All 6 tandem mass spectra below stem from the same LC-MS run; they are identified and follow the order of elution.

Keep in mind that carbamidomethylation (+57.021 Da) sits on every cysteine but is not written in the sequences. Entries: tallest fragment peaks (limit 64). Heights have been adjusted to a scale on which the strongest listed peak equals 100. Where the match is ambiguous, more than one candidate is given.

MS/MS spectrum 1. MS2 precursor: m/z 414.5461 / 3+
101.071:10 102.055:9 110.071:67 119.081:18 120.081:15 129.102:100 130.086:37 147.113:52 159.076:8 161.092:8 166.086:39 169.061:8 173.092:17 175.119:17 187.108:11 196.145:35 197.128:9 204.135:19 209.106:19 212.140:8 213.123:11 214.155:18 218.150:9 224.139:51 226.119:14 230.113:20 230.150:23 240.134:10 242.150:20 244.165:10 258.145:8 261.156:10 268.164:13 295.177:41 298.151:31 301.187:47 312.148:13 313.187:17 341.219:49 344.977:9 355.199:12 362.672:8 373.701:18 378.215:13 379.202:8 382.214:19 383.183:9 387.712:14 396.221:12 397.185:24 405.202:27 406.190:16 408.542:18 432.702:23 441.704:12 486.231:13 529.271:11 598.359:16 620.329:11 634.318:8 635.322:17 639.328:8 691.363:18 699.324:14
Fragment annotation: y1 +K at 147.113 | y2 +N at 261.156 | b4 at 486.231 | b5^2 +H at 312.148 | b6^2 +T at 362.672 | b7^2 +S at 406.190 | b8^2 +A at 441.704 | y1-H2O at 129.102 | y1-NH3 at 130.086 | b7-H2O^2 at 397.185 | b8-H2O^2 at 432.702 | prec-H2O^3 at 408.542 | internal SAV-H2O at 240.134 | internal SAV at 258.145 | E immonium at 102.055 | H immonium at 110.071
Potential peptides:
1) AREEHTSAVNK, 0.99
Explained intensity: 33% | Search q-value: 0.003 | Neutral mass: 1240.616 Da | Order taken from the database: A1-E4

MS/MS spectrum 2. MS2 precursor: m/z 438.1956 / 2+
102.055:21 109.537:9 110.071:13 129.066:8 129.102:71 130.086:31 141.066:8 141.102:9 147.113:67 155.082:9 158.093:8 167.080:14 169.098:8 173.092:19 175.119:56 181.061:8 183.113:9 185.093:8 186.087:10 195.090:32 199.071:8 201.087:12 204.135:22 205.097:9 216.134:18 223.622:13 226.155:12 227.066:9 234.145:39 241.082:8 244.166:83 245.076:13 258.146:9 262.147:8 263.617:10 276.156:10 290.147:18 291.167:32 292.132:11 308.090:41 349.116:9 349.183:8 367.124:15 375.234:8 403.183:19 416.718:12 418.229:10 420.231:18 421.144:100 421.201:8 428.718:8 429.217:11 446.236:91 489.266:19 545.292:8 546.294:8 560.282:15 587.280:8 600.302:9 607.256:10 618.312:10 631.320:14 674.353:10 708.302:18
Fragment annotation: y1 +R at 175.119 | y3 +SS at 349.183 | y4 +P at 446.236 | y4^2 at 223.622 | y5 +N at 560.282 | y6 +A at 631.320 | b2 +ED at 245.076 | y1-NH3 at 158.093 | b2-H2O at 227.066 | a1 at 102.055
Potential peptides:
1) EDANPSSR, 0.99
Explained intensity: 20% | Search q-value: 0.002 | Neutral mass: 874.377 Da | Order taken from the database: E1-D2

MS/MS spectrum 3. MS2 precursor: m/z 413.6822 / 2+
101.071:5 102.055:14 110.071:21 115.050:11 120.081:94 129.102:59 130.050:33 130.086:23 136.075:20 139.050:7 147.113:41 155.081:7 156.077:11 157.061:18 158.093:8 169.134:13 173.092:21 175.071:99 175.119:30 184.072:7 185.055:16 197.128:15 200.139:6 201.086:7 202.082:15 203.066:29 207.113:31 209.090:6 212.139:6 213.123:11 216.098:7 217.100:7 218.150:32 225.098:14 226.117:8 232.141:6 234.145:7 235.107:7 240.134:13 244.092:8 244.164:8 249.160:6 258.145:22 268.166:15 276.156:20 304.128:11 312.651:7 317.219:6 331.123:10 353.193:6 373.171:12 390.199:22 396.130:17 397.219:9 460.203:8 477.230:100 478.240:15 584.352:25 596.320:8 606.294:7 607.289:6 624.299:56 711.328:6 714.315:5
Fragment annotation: y1 +K at 147.113 | y2 +E at 276.156 | y3 +N at 390.199 | y4 +S at 477.230 | y5 +F at 624.299 | y5^2 at 312.651 | y6 +S at 711.328 | b2 +DS at 203.066 | y1-H2O at 129.102 | y1-NH3 at 130.086 | y2-H2O at 258.145 | y3-NH3 at 373.171 | y4-NH3 at 460.203 | y5-H2O at 606.294 | b2-H2O at 185.055 | a2 at 175.071 | internal SN-H2O at 184.072 | internal SN at 202.082 | internal SF-CO at 207.113 | internal NE-CO at 216.098 | internal SF at 235.107 | internal NE at 244.092 | internal SNE at 331.123 | E immonium at 102.055 | F immonium at 120.081
Potential peptides:
1) DSFSNEK, 0.99
Explained intensity: 60% | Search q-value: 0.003 | Neutral mass: 825.350 Da | Order taken from the database: none

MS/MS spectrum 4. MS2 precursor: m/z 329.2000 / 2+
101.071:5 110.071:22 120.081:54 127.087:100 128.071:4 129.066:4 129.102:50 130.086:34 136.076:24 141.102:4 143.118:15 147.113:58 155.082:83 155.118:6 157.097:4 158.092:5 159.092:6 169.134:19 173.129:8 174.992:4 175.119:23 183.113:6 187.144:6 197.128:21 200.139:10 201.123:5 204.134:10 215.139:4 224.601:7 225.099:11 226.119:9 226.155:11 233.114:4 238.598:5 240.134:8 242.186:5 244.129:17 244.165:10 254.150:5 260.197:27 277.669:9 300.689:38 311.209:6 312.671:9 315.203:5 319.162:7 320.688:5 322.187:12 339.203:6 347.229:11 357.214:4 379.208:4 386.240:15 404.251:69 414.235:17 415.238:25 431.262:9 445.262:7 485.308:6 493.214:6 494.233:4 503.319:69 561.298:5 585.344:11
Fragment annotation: y1 +K at 147.113 | y2 +L at 260.197 | y3 +S at 347.229 | y4 +G at 404.251 | y5 +V at 503.319 | y6^2 +P at 300.689 | b2 +GP at 155.082 | b3 +V at 254.150 | y1-H2O at 129.102 | y1-NH3 at 130.086 | y2-H2O at 242.186 | y4-H2O at 386.240 | y5-H2O at 485.308 | a2 at 127.087 | a3 at 226.155 | prec-NH3^2 at 320.688 | internal VG at 157.097 | internal PV-CO at 169.134 | internal SL-CO at 173.129 | internal SL-H2O at 183.113 | internal PV at 197.128 | internal SL at 201.123 | internal VGS-H2O at 226.119 | internal VGS at 244.129 | internal VGSL at 357.214
Potential peptides:
1) GPVGSLK, 0.99
Explained intensity: 63% | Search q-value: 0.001 | Neutral mass: 656.385 Da | Order taken from the database: none

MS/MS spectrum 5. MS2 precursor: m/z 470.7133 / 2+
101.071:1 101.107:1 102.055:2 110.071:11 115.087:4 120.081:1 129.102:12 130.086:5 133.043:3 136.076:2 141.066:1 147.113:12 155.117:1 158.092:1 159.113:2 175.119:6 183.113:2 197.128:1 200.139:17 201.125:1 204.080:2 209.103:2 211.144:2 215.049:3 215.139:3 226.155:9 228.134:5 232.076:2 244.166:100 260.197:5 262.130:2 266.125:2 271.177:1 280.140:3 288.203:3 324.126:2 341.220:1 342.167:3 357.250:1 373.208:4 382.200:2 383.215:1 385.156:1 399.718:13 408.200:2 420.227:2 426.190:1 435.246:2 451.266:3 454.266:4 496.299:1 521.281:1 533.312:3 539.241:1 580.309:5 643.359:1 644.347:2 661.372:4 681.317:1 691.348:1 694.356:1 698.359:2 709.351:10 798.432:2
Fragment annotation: y1 +R at 175.119 | y2 +L at 288.203 | y3 +Y at 451.266 | y4 +E at 580.309 | y5 +E at 709.351 | b2 +AC at 232.076 | y1-NH3 at 158.092 | y2-NH3 at 271.177 | y5-H2O at 691.348 | y6-H2O^2 at 426.190 | a2 at 204.080 | E immonium at 102.055 | C(cam) immonium at 133.043 | Y immonium at 136.076
Potential peptides:
1) ACEEYLR, 0.90
Explained intensity: 14% | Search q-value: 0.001 | Neutral mass: 939.412 Da | Order taken from the database: A1-C2

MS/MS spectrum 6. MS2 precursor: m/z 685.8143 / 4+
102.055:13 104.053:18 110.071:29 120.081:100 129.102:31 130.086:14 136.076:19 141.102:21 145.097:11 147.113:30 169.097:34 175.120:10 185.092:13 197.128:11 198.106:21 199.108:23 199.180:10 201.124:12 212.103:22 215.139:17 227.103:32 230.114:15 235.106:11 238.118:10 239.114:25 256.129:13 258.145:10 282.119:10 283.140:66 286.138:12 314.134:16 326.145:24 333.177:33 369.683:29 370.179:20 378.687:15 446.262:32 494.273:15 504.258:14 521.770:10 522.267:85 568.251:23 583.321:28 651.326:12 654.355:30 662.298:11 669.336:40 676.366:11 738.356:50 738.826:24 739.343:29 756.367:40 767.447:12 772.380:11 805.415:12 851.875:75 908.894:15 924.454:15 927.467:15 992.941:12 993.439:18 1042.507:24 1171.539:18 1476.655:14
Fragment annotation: y1 +K at 147.113 | y3 +GE at 333.177 | y4 +L at 446.262 | y5 +H at 583.321 | y6 +A at 654.355 | y7 +L at 767.447 | y8 +C at 927.467 | y9 +D at 1042.507 | y10 +E at 1171.539 | y13 +SSM at 1476.655 | y13^2 at 738.826 | y15^2 +PE at 851.875 | y15^3 at 568.251 | y16^2 +N at 908.894 | y18^2 +PA at 992.941 | y18^3 at 662.298 | b2 +HT at 239.114 | b3 +S at 326.145 | b4^2 +P at 212.103 | b5 +V at 522.267 | b6 +F at 669.336 | b7 +S at 756.367 | b7^2 at 378.687 | b9 +PA at 924.454 | y1-H2O at 129.102 | y1-NH3 at 130.086 | y2-H2O at 258.145 | b5-H2O at 504.258 | b6-H2O at 651.326 | b7-H2O at 738.356 | b7-H2O^2 at 369.683 | a5 at 494.273 | internal PA-CO at 141.102 | internal PA at 169.097 | internal SP at 185.092 | internal PV at 197.128 | internal PE-CO at 199.108 | internal PE at 227.103 | internal FS at 235.106 | internal SPA-H2O at 238.118 | internal SPA at 256.129 | internal PAN at 283.140 | internal TSP at 286.138 | internal PES at 314.134 | E immonium at 102.055 | M immonium at 104.053 | H immonium at 110.071 | F immonium at 120.081 | y18^2 M+1 at 993.439
Potential peptides:
1) HTSPVFSPANPESSMEDCLAHLGEK, 0.99
Explained intensity: 85% | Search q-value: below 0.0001 | Neutral mass: 2739.228 Da | Order taken from the database: H1-T2, P8-A9, P11-E12, S13-M15, G23-E24

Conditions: The study covers Homo sapiens and Mus musculus. Conditions of this sample: material: pancreatic islets. The peptides come from proteins digested with trypsin. Instrument and fragmentation method: Q Exactive, HCD.